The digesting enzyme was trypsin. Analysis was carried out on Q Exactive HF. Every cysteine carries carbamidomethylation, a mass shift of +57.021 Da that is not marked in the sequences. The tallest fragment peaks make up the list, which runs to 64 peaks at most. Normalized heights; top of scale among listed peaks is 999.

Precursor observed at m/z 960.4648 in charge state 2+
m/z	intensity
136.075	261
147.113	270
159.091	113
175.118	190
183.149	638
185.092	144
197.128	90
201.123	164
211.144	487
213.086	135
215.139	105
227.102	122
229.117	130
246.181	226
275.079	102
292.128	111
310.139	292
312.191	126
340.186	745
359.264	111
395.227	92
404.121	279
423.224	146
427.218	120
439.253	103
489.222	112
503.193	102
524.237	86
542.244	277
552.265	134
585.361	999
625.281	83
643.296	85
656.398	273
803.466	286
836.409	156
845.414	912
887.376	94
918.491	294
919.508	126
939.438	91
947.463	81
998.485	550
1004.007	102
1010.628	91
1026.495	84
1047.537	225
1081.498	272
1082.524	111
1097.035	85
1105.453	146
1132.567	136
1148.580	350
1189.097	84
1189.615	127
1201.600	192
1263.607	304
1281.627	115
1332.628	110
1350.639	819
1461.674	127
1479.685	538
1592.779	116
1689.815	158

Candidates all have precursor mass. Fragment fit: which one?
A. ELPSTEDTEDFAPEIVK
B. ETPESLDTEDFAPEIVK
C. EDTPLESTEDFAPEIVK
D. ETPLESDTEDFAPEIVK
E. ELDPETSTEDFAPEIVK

ETPLESDTEDFAPEIVK, option D.

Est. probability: 90%
Peaks accounted for: 147.113: y1, 183.149: int(PL-28), 211.144: int(PL), 213.086: b2-18, 227.102: int(PE), 246.181: y2, 310.139: b3-18, 312.191: int(TPL), 340.186: int(PLE), 359.264: y3, 423.224: b4-18, 427.218: int(PLES), 439.253: int(PEIV), 542.244: int(PLESD), 552.265: b5-18, 585.361: y5, 643.296: int(PLESDT), 656.398: y6, 803.466: y7, 836.409: y15-18^2, 845.414: y15^2, 918.491: y8, 1047.537: y9, 1148.580: y10, 1263.607: y11, 1332.628: y12-18, 1350.639: y12, 1461.674: y13-18, 1479.685: y13, 1592.779: y14, 1689.815: y15